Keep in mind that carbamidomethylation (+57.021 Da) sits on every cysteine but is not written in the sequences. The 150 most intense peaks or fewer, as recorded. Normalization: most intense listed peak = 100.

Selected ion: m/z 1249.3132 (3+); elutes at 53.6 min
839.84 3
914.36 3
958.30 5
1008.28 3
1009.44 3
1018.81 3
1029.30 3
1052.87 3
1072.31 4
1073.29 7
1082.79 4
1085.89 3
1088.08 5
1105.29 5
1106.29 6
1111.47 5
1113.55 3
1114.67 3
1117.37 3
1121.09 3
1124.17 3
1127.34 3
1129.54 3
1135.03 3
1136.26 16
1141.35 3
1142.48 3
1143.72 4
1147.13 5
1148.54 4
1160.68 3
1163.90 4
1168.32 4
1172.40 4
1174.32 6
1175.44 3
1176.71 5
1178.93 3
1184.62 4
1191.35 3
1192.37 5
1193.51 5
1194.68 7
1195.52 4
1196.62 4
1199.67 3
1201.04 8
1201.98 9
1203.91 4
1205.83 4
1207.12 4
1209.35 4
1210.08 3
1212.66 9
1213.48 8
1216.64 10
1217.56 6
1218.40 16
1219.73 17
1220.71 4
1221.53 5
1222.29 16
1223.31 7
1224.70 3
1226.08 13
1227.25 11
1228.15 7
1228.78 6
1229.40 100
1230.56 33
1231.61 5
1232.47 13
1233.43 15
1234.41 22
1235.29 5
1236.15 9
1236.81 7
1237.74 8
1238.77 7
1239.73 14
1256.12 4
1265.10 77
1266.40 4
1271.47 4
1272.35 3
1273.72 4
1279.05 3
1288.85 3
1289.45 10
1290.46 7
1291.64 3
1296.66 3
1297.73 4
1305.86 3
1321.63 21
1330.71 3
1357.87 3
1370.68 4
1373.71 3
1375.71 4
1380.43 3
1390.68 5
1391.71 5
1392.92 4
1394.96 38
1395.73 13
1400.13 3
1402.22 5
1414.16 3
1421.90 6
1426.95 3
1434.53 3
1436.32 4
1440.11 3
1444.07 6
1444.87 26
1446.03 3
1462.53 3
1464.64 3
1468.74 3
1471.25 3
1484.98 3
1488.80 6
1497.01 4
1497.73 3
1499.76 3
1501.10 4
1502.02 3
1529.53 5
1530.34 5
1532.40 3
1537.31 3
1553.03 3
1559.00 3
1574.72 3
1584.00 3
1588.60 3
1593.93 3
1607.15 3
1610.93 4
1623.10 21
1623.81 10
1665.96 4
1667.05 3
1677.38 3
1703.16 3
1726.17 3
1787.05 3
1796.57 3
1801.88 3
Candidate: TAELSPFIVFIAPTDQGTQTEALQQLQKDSEAIR
Posterior probability: 0.90
Lower-ranked matches: none close
Modified residues: none; Calculated mass: 3744.9210 Da; Explained intensity: 25%; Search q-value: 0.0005; Protein: 55 kDa erythrocyte membrane protein (Mpp1, P70290); Residues: 390-423; Protein's organism: Mus musculus; Stretches of unproven order: T1-S5, P6-V9, P13-E21, A22-R34
Peak labels: 1229.40 y22++, 1265.10 y23++, 1321.63 y24++, 1394.96 y25++, 1499.76 y13, 1623.10 y29++

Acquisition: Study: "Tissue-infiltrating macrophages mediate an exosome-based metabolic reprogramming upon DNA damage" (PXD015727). Origin (species): Mus musculus. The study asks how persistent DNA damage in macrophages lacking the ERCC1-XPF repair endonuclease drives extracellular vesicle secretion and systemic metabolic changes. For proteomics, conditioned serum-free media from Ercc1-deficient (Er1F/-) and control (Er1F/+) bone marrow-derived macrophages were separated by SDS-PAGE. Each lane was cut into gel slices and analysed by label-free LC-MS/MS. The sample: run type: fraction series; material: bone marrow-derived macrophage conditioned medium; medium: serum-free medium; time: 24 hours culture; extract: SDS-PAGE gel slices, in-gel trypsin digest. Protein digestion was performed with trypsin. MS/MS acquired on LTQ Orbitrap. Low-resolution MS/MS; allow 0.5 m/z on fragment masses.